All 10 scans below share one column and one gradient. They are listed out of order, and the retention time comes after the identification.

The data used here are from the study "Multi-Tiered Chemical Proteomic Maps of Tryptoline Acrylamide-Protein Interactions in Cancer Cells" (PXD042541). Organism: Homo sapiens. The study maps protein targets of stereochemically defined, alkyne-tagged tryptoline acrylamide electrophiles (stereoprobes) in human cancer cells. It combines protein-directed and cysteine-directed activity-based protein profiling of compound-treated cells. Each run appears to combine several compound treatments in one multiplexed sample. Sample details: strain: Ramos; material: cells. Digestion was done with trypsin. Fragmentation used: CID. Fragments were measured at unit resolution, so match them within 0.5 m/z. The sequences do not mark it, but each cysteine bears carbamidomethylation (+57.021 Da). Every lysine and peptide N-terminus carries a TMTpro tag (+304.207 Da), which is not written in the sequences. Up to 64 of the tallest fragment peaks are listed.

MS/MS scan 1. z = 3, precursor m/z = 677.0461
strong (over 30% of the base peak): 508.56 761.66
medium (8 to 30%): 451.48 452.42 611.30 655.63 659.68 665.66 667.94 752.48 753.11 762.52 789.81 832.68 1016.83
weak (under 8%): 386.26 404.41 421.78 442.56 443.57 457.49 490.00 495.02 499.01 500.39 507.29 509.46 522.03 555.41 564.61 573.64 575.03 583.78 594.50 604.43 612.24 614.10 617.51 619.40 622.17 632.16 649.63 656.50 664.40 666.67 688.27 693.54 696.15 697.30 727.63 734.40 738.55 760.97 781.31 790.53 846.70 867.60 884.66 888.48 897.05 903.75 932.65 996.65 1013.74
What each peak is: 451.48 = y1 +K, 508.56 = y2 +G, 655.63 = y3 +F, 884.66 = y5 +DN, 1013.74 = y6 +E, 404.41 = b1 +V, 604.43 = b3 +SL, 846.70 = b5 +NQ, 903.75 = b6 +G, 1016.83 = b7 +I, 761.66 = b11++, 752.48 = b11-H2O++ or y4-NH3, 509.46 = y2 iso1
Possible sequences:
#1 VSLNQGIEDNFGK, 0.99
Elution time: 76.4 minutes

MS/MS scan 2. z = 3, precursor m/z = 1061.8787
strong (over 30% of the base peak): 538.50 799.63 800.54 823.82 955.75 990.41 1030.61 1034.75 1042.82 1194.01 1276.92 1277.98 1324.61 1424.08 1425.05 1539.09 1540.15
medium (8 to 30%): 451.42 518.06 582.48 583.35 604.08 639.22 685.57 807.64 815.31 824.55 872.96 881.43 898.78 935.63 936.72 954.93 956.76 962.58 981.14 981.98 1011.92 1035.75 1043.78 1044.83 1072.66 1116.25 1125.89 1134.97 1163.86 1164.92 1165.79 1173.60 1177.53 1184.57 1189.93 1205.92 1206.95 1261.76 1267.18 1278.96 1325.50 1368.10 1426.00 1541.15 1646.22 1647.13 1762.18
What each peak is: 451.42 = y1 +K, 538.50 = y2 +S, 685.57 = y3 +F, 799.63 = y4 +N, 898.78 = y5 +V, 955.75 = y6 +G, 1042.82 = y7 +S, 1205.92 = y8 +Y, 823.82 = y12++, 881.43 = y13++ +D, 954.93 = y14++ +F, 807.64 = b5, 935.63 = b6 +Q, 1034.75 = b7 +V, 1163.86 = b8 +E, 1276.92 = b9 +I, 639.22 = b9++, 1424.08 = b10 +F, 1539.09 = b11 +D, 990.41 = b15++, 1116.25 = y17-H2O++, 1134.97 = b18-H2O++, 800.54 = y4 iso1, 936.72 = b6 iso1, 956.76 = y6 iso1, 1035.75 = b7 iso1, 1043.78 = y7 iso1, 1164.92 = b8 iso1, 1277.98 = b9 iso1, 1425.05 = b10 iso1
Possible sequences:
#1 GCATLQVEIFDPDDLYSGVNFSK, 0.99
Elution time: 153.2 minutes

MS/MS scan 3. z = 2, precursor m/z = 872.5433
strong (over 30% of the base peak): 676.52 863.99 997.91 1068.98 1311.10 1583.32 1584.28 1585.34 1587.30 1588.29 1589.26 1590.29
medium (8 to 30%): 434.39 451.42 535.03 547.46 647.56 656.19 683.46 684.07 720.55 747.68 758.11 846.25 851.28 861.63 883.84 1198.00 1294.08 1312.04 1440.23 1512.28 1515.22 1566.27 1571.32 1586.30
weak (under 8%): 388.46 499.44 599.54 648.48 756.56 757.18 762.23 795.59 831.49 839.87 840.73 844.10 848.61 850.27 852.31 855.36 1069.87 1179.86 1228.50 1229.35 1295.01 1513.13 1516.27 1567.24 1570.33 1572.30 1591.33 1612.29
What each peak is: 451.42 = y1 +K, 883.84 = y2 +K, 997.91 = y3 +N, 1068.98 = y4 +A, 535.03 = y4++, 1198.00 = y5 +E, 599.54 = y5++, 1311.10 = y6 +L, 656.19 = y6++, 434.39 = b1 +E, 547.46 = b2 +L, 676.52 = b3 +E, 747.68 = b4 +A, 861.63 = b5 +N, 1294.08 = b6 +K, 1179.86 = y5-H2O, 863.99 = parent-H2O++, 1069.87 = y4 iso1, 1295.01 = b6 iso1, 1312.04 = y6 iso1
Possible sequences:
#1 ELEANKK, 0.98
Elution time: 19.4 minutes

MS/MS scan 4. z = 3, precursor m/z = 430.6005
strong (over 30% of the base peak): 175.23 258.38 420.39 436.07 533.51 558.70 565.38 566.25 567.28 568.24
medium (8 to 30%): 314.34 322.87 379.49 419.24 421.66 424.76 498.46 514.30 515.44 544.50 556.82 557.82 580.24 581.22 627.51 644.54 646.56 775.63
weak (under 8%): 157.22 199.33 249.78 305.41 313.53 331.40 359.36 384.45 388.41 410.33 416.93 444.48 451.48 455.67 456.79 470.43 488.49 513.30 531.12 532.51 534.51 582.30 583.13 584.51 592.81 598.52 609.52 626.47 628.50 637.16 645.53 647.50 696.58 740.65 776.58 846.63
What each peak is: 175.23 = y1 +R, 331.40 = y2 +R, 444.48 = y3 +I, 515.44 = y4 +A, 258.38 = y4++, 644.54 = y5 +E, 322.87 = y5++, 436.07 = y7++ +LI, 420.39 = b1 +D, 533.51 = b2 +L, 646.56 = b3 +I, 775.63 = b4 +E, 388.41 = b4++, 846.63 = b5 +A, 558.70 = b7++ +IR, 498.46 = y4-NH3, 626.47 = y5-H2O, 627.51 = y5-NH3, 379.49 = y6++ or b4-H2O++, 424.76 = parent-H2O+++, 534.51 = b2 iso1, 645.53 = y5 iso1, 647.50 = b3 iso1, 776.58 = b4 iso1
Possible sequences:
#1 DLIEAIRR, 0.99
Elution time: 37.2 minutes

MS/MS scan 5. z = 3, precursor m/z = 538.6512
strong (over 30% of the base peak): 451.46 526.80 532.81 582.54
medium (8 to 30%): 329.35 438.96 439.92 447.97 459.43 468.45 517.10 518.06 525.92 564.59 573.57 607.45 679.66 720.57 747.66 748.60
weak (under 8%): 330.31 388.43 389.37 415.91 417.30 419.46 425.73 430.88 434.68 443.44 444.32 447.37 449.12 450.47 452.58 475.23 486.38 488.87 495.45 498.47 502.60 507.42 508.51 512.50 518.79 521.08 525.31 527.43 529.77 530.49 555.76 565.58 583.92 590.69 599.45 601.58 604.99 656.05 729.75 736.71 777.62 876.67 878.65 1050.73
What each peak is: 451.46 = y1 +K, 564.59 = y2 +L, 679.66 = y3 +D, 736.71 = y4 +G, 419.46 = y5++ +T, 447.97 = y6++ +G, 607.45 = b3 +SSQ, 720.57 = b4 +I, 777.62 = b5 +G, 389.37 = b5++, 878.65 = b6 +T, 439.92 = b6++, 468.45 = b7++ +G, 1050.73 = b8 +D, 525.92 = b8++, 582.54 = b9++ +L, 876.67 = y6-H2O, 438.96 = y6-H2O++, 459.43 = b7-H2O++, 517.10 = b8-H2O++, 573.57 = b9-H2O++, 532.81 = parent-H2O+++, 452.58 = y1 iso1, 565.58 = y2 iso1
Possible sequences:
#1 SSQIGTGDLK, 0.99
Elution time: 32.0 minutes

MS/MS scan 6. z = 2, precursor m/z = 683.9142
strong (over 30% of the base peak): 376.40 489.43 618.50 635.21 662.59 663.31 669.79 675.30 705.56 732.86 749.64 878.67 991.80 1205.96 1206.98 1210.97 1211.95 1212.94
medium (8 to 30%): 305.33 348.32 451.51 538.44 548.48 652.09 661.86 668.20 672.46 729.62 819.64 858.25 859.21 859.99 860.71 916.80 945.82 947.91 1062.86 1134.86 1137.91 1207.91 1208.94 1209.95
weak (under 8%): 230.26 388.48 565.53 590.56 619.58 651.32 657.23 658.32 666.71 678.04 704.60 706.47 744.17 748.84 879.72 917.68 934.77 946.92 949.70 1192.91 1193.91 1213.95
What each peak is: 451.51 = y1 +K, 565.53 = y2 +N, 662.59 = y3 +P, 749.64 = y4 +S, 878.67 = y5 +E, 991.80 = y6 +I, 376.40 = b1 +A, 489.43 = b2 +I, 618.50 = b3 +E, 705.56 = b4 +S, 916.80 = b6 +PN, 548.48 = y2-NH3, 860.71 = y5-H2O, 348.32 = a1, 590.56 = a3, 675.30 = parent-H2O++, 619.58 = b3 iso1, 706.47 = b4 iso1, 879.72 = y5 iso1, 917.68 = b6 iso1
Possible sequences:
#1 AIESPNK, 0.85
#2 none of these, 0.15
Elution time: 21.7 minutes

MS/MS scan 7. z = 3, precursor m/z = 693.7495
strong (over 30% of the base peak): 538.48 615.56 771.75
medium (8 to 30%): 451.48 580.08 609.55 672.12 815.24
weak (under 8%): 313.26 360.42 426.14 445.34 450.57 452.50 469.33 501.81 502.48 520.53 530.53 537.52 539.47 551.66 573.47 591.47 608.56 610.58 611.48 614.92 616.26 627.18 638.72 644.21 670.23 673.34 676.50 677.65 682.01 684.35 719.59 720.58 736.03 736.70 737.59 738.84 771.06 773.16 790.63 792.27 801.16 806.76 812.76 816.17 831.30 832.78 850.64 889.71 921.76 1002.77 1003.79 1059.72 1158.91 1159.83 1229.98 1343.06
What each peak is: 451.48 = y1 +K, 538.48 = y2 +S, 609.55 = y3 +A, 737.59 = y4 +Q, 889.71 = b5, 1158.91 = b8 +IGV, 580.08 = b8++, 615.56 = b9++ +A, 1343.06 = b10 +L, 672.12 = b10++, 736.03 = b11++ +Q, 771.75 = b12++ +A, 815.24 = b13++ +S, 591.47 = y3-H2O, 452.50 = y1 iso1, 610.58 = y3 iso1, 1159.83 = b8 iso1
Possible sequences:
#1 LEDQVIGVALQASK, 0.99
Elution time: 114.4 minutes

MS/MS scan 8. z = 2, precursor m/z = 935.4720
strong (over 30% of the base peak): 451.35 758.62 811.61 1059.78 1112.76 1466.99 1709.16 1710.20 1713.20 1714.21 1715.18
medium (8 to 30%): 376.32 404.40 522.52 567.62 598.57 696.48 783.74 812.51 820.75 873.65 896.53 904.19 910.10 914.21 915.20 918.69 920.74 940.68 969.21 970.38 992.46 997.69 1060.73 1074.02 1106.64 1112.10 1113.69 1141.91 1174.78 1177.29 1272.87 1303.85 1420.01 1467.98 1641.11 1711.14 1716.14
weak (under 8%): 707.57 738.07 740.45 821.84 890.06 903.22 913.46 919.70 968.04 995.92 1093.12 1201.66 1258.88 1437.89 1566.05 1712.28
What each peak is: 451.35 = y1 +K, 598.57 = y2 +F, 758.62 = y3 +C, 873.65 = y4 +D, 1059.78 = y5 +W, 1174.78 = y6 +D, 1303.85 = y7 +E, 1466.99 = y8 +Y, 404.40 = b1 +V, 567.62 = b2 +Y, 696.48 = b3 +E, 811.61 = b4 +D, 997.69 = b5 +W, 1112.76 = b6 +D, 1272.87 = b7 +C, 1420.01 = b8 +F, 740.45 = y3-H2O, 376.32 = a1, 812.51 = b4 iso1, 1060.73 = y5 iso1, 1113.69 = b6 iso1, 1467.98 = y8 iso1
Possible sequences:
#1 VYEDWDCFK, 0.99
Elution time: 90.5 minutes

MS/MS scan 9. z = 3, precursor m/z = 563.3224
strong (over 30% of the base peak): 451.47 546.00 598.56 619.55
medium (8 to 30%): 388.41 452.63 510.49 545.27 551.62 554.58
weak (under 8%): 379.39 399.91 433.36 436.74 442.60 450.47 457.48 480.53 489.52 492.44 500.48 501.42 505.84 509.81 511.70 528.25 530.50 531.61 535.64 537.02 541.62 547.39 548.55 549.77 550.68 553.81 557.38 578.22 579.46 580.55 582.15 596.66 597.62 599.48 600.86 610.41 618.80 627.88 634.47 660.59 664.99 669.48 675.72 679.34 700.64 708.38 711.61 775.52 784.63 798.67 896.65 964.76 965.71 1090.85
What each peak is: 451.47 = y1 +K, 598.56 = y2 +F, 669.48 = y3 +A, 784.63 = y4 +D, 775.52 = b4, 388.41 = b4++, 510.49 = b6++ +ED, 546.00 = b7++ +A, 619.55 = b8++ +F, 634.47 = a3, 452.63 = y1 iso1, 599.48 = y2 iso1
Possible sequences:
#1 QQTLEDAFK, 0.99
Elution time: 57.8 minutes

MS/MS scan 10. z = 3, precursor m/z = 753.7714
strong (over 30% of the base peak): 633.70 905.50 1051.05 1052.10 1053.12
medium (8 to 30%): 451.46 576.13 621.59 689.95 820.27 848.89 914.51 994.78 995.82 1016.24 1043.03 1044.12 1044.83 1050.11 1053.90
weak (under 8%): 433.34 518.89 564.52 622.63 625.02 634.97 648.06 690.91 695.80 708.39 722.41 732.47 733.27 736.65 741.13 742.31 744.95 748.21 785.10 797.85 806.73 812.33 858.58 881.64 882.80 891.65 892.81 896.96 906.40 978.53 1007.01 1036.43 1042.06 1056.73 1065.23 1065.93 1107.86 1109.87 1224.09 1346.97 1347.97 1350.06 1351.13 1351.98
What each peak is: 451.46 = y1 +K, 564.52 = y2 +I, 621.59 = y3 +G, 881.64 = y5 +EM, 994.78 = y6 +L, 1109.87 = y7 +D, 914.51 = y11++, 576.13 = b5++, 633.70 = b6++ +D, 689.95 = b7++ +L, 820.27 = b9++ +EM, 848.89 = b10++ +G, 622.63 = y3 iso1, 882.80 = y5 iso1, 995.82 = y6 iso1
Possible sequences:
#1 QGNKNDLEMGIK, 0.98
Elution time: 41.1 minutes